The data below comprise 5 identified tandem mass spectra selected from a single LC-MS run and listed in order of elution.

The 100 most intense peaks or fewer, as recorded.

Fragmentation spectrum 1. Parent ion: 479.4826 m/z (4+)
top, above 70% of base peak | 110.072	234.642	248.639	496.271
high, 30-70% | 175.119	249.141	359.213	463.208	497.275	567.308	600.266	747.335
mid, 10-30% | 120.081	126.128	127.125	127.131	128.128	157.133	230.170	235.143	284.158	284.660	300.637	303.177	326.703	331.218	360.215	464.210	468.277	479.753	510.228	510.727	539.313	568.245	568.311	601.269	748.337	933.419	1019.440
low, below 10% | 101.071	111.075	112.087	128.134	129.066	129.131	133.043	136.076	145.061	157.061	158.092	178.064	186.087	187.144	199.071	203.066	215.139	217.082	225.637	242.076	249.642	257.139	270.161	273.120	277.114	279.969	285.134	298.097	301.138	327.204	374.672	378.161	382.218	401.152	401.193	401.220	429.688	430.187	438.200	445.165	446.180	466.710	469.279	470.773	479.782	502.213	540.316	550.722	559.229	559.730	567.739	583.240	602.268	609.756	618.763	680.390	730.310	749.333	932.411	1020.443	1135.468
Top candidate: (+229.16)-EHAITN(+0.98)SGQFHC(+57.02)QR (90%)
Molecular formula: C77[13C]4H124N25[15N]O26S
Mass error: +0.4 ppm
Fragment ions:
175.119 → y1 +R
303.177 → y2 +Q
463.208 → y3 +C(+57.02)
600.266 → y4 +H
300.637 → y4++
747.335 → y5 +F
438.200 → y6++ +Q
932.411 → y7 +G
466.710 → y7++
1019.440 → y8 +S
510.228 → y8++
567.739 → y9++ +N(+0.98)
359.213 → b1 +(+229.16)-E
496.271 → b2 +H
248.639 → b2++
567.308 → b3 +A
284.158 → b3++
680.390 → b4 +I
158.092 → y1-NH3
446.180 → y3-NH3
583.240 → y4-NH3
730.310 → y5-NH3
429.688 → y6-NH3++
559.229 → y9-NH3++
609.756 → y10-NH3++
382.218 → b5-H2O++
331.218 → a1
468.277 → a2
539.313 → a3
145.061 → int SG
186.087 → int GQ
187.144 → int IT-CO
199.071 → int TN(+0.98)-H2O
203.066 → int N(+0.98)S
215.139 → int IT
217.082 → int TN(+0.98)
257.139 → int FH-CO
273.120 → int SGQ
285.134 → int FH
298.097 → int HC(+57.02)
445.165 → int FHC(+57.02)
101.071 → immonium Q
110.072 → immonium H
112.087 → immonium R-NH3
120.081 → immonium F
133.043 → immonium C(cam)
230.170 → cleaved tag
126.128 → reporter
127.125 → reporter
127.131 → reporter
128.128 → reporter
128.134 → reporter
129.131 → reporter
111.075 → immonium H isotope
249.141 → b2++ isotope
249.642 → b2++ 2nd isotope
284.660 → b3++ isotope
301.138 → y4++ isotope
360.215 → b1 isotope
430.187 → y6-NH3++ isotope
464.210 → y3 isotope
469.279 → a2 isotope
497.275 → b2 isotope
540.316 → a3 isotope
559.730 → y9-NH3++ isotope
568.311 → b3 isotope
601.269 → y4 isotope
602.268 → y4 2nd isotope
748.337 → y5 isotope
1020.443 → y8 isotope

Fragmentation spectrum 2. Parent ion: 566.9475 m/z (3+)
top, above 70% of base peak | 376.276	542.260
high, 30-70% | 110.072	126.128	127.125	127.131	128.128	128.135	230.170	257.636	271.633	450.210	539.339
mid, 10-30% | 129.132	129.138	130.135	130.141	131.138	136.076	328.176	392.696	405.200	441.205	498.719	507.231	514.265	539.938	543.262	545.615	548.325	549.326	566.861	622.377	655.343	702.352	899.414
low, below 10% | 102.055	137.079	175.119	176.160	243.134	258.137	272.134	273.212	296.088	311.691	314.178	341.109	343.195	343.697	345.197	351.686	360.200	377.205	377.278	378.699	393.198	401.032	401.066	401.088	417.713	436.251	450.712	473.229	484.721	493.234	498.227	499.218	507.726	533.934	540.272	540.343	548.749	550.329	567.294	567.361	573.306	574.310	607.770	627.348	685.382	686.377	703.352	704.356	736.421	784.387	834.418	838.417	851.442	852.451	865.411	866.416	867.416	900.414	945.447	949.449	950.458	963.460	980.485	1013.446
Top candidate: (+229.16)-DLDEYM(+15.99)HGDK(+229.16) with an M+2 precursor (99%)
Molecular formula: C67[13C]8H115N15[15N]2O25S
Fragment ions:
376.276 → y1 +K(+229.16)
548.325 → y3 +GD
685.382 → y4 +H
343.195 → y4++
345.197 → b1 +(+229.16)-D
573.306 → b3 +LD
702.352 → b4 +E
865.411 → b5 +Y
102.055 → immonium E
110.072 → immonium H
136.076 → immonium Y
230.170 → cleaved tag
126.128 → reporter
127.125 → reporter
127.131 → reporter
128.128 → reporter
128.135 → reporter
129.132 → reporter
129.138 → reporter
130.135 → reporter
130.141 → reporter
131.138 → reporter
137.079 → immonium Y isotope
343.697 → y4++ isotope
377.278 → y1 isotope
549.326 → y3 isotope
550.329 → y3 2nd isotope
574.310 → b3 isotope
703.352 → b4 isotope
704.356 → b4 2nd isotope
866.416 → b5 isotope
867.416 → b5 2nd isotope

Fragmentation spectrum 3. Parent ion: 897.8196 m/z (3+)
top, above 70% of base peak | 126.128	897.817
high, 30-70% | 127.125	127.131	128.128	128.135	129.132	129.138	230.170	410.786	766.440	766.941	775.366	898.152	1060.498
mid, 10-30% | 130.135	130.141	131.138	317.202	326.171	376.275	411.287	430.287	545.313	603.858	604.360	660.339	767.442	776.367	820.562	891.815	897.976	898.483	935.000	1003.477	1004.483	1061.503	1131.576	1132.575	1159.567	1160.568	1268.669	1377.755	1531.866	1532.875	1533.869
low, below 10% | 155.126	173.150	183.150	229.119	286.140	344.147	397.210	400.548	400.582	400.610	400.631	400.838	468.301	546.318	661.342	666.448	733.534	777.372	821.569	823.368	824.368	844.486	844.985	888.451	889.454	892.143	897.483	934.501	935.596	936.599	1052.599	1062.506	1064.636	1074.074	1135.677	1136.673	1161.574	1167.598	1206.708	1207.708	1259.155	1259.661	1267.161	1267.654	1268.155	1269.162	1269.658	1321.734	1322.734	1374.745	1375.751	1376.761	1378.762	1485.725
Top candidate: (+229.16)-SLDDDLDGVPLDAAEDSK(+229.16)K(+229.16) with an M+1 precursor (99%)
Molecular formula: C107[13C]12H195N24[15N]3O42
Fragment ions:
376.275 → y1 +K(+229.16)
733.534 → y2 +K(+229.16)
820.562 → y3 +S
410.786 → y3++
935.596 → y4 +D
468.301 → y4++
1064.636 → y5 +E
1135.677 → y6 +A
1206.708 → y7 +A
603.858 → y7++
1321.734 → y8 +D
1531.866 → y10 +PL
766.440 → y10++
844.486 → y12++ +GV
317.202 → b1 +(+229.16)-S
430.287 → b2 +L
545.313 → b3 +D
660.339 → b4 +D
775.366 → b5 +D
888.451 → b6 +L
1003.477 → b7 +D
1060.498 → b8 +G
1159.567 → b9 +V
1131.576 → a9
891.815 → precursor-NH3+++
897.483 → precursor+++
229.119 → int LD
286.140 → int LDG
326.171 → int PLD
344.147 → int LDD
397.210 → int PLDA
230.170 → cleaved tag
126.128 → reporter
127.125 → reporter
127.131 → reporter
128.128 → reporter
128.135 → reporter
129.132 → reporter
129.138 → reporter
130.135 → reporter
130.141 → reporter
131.138 → reporter
411.287 → y3++ isotope
546.318 → b3 isotope
604.360 → y7++ isotope
661.342 → b4 isotope
766.941 → y10++ isotope
767.442 → y10++ 2nd isotope
776.367 → b5 isotope
777.372 → b5 2nd isotope
821.569 → y3 isotope
844.985 → y12++ isotope
889.454 → b6 isotope
892.143 → precursor-NH3+++ isotope
897.817 → precursor+++ isotope
898.152 → precursor+++ 2nd isotope
898.483 → precursor+++ 3rd isotope
936.599 → y4 isotope
1004.483 → b7 isotope
1061.503 → b8 isotope
1062.506 → b8 2nd isotope
1132.575 → a9 isotope
1136.673 → y6 isotope
1160.568 → b9 isotope
1161.574 → b9 2nd isotope
1207.708 → y7 isotope
1322.734 → y8 isotope
1532.875 → y10 isotope
1533.869 → y10 2nd isotope

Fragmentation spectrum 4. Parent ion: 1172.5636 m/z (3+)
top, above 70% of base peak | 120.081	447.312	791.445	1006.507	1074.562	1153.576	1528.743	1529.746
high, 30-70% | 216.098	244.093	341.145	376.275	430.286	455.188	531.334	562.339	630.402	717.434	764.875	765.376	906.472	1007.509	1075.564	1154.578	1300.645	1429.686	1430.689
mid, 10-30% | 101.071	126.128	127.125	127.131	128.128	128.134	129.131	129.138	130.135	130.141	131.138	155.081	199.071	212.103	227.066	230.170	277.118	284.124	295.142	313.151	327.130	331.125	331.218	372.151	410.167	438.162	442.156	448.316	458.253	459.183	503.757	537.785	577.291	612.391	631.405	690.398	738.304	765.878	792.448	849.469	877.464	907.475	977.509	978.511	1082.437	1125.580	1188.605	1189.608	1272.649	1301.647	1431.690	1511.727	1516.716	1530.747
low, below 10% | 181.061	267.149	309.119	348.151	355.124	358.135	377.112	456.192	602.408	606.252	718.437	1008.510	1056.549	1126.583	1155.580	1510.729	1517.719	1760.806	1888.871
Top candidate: (+229.16)-TVTVSC(+57.02)EFFESQDQVPGGENPADTQDAK(+229.16) with an M+1 precursor (99%)
Molecular formula: C144[13C]8H234N36[15N]2O55S
Fragment ions:
376.275 → y1 +K(+229.16)
447.312 → y2 +A
562.339 → y3 +D
690.398 → y4 +Q
791.445 → y5 +T
906.472 → y6 +D
977.509 → y7 +A
1074.562 → y8 +P
537.785 → y8++
1188.605 → y9 +N
1528.743 → y13
764.875 → y13++
331.218 → b1 +(+229.16)-T
430.286 → b2 +V
531.334 → b3 +T
630.402 → b4 +V
717.434 → b5 +S
877.464 → b6 +C(+57.02)
1006.507 → b7 +E
1153.576 → b8 +F
1300.645 → b9 +F
1429.686 → b10 +E
1516.716 → b11 +S
1056.549 → y8-H2O
1510.729 → y13-H2O
1511.727 → y13-NH3
612.391 → b4-H2O
602.408 → a4
849.469 → a6
978.511 → a7
1125.580 → a8
1272.649 → a9
155.081 → int PG
212.103 → int NP
216.098 → int SQ
244.093 → int QD
267.149 → int FF-CO
277.118 → int EF
284.124 → int PAD
295.142 → int FF
331.125 → int SQD
341.145 → int ENP
358.135 → int GGEN
372.151 → int QDQ
377.112 → int SC(+57.02)E
455.188 → int PGGEN
459.183 → int SQDQ
101.071 → immonium Q
120.081 → immonium F
230.170 → cleaved tag
126.128 → reporter
127.125 → reporter
127.131 → reporter
128.128 → reporter
128.134 → reporter
129.131 → reporter
129.138 → reporter
130.135 → reporter
130.141 → reporter
131.138 → reporter
448.316 → y2 isotope
456.192 → int PGGEN isotope
631.405 → b4 isotope
718.437 → b5 isotope
765.376 → y13++ isotope
765.878 → y13++ 2nd isotope
792.448 → y5 isotope
907.475 → y6 isotope
1007.509 → b7 isotope
1008.510 → b7 2nd isotope
1075.564 → y8 isotope
1126.583 → a8 isotope
1154.578 → b8 isotope
1155.580 → b8 2nd isotope
1189.608 → y9 isotope
1301.647 → b9 isotope
1430.689 → b10 isotope
1431.690 → b10 2nd isotope
1517.719 → b11 isotope
1529.746 → y13 isotope
1530.747 → y13 2nd isotope

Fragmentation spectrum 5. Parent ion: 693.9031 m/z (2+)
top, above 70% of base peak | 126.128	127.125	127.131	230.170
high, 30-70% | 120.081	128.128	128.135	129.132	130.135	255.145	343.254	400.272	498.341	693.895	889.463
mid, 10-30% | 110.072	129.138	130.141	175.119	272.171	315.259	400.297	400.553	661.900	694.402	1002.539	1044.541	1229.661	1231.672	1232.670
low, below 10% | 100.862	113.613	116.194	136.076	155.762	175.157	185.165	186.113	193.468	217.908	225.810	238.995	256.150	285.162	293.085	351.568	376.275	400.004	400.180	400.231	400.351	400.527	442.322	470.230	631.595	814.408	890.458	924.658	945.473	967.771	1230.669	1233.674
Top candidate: (+229.16)-IVGGW(+31.99)DLLPR (85%)
Molecular formula: C61[13C]4H104N15[15N]O17
Mass error: +3.4 ppm
Fragment ions:
175.119 → y1 +R
272.171 → y2 +P
498.341 → y4 +LL
945.473 → y8
1044.541 → y9 +V
343.254 → b1 +(+229.16)-I
442.322 → b2 +V
889.463 → b6
1002.539 → b7 +L
255.145 → y2-NH3
814.408 → y6-NH3
315.259 → a1
693.895 → precursor++
230.170 → cleaved tag
126.128 → reporter
127.125 → reporter
127.131 → reporter
128.128 → reporter
128.135 → reporter
129.132 → reporter
129.138 → reporter
130.135 → reporter
130.141 → reporter
256.150 → y2-NH3 isotope
694.402 → precursor++ isotope

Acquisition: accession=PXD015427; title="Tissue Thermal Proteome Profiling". The sample was sourced from Rattus norvegicus. Heated tissue or blood lysates processed with modified SP3, trypsin digestion, TMT10 labelling; shotgun LC-MS/MS on Q Exactive and Orbitrap Fusion Lumos. The protein sample was treated with trypsin for digestion. The fragments were produced by HCD.